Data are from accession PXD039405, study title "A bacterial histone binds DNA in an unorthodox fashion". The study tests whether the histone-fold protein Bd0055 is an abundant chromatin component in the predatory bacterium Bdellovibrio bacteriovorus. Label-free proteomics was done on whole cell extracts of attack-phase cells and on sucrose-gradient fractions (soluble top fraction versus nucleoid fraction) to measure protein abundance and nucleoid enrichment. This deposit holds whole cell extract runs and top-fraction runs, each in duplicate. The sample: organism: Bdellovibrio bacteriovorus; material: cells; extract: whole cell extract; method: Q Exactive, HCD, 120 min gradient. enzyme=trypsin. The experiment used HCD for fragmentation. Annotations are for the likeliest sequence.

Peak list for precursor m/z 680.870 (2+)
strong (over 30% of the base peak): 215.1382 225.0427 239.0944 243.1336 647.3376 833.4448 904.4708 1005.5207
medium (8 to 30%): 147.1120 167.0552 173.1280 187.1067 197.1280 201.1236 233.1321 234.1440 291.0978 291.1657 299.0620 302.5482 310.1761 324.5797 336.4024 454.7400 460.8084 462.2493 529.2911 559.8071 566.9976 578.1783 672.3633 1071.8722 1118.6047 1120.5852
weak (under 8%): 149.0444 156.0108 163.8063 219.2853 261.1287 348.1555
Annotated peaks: 147.1120 = y1, 187.1067 = y2-NH3, 215.1382 = a2, 243.1336 = b2, 291.1657 = y3, 559.8071 = y10^2, 647.3376 = y6, 672.3633 = precursor-NH3^2, 833.4448 = y7, 904.4708 = y8, 1005.5207 = y9, 1118.6047 = y10
Proposed sequence: EILTAK[Carboxymethyl]NLESGK, favoured
Measured neutral mass: 1359.725 Da